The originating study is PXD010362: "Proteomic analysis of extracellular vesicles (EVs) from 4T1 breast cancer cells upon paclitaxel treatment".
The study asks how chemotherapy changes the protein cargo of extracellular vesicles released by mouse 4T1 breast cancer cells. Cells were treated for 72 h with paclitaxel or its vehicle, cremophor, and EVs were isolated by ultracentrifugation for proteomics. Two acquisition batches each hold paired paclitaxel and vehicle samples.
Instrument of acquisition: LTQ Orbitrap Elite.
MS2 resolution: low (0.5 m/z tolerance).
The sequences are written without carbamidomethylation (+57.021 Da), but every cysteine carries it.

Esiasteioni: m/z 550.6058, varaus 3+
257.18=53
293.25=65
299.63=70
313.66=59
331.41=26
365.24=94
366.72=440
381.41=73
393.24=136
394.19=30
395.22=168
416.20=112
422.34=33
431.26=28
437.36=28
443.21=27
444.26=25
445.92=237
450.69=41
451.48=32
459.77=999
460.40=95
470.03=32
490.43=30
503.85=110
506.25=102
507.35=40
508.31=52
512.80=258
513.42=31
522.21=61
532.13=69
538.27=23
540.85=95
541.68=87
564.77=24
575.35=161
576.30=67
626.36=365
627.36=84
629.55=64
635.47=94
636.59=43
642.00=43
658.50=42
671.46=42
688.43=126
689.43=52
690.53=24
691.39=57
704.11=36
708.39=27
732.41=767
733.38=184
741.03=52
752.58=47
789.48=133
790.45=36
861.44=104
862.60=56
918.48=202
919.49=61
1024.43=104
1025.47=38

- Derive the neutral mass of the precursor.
  It comes to 1648.796 Da, via (m/z − 1.00728) × 3.

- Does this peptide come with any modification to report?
  The answer is no.

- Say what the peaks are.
  257.18  b4^2
313.66  b5^2
366.72  y6^2
393.24  y3
394.19  y3+i
395.22  b6^2
416.20  b3
431.26  y7^2
459.77  b7^2
503.85  y8-H2O^2
508.31  b8^2
512.80  y8^2
522.21  y4
626.36  b5
627.36  b5+i
629.55  b10^2
635.47  y5
636.59  y5+i
732.41  y6
733.38  y6+i
752.58  b12^2
789.48  b6
790.45  b6+i
861.44  y7
862.60  y7+i
918.48  b7
919.49  b7+i
1024.43  y8
1025.47  y8+i

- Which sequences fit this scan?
  CRVPIYEPLEMDK (99%)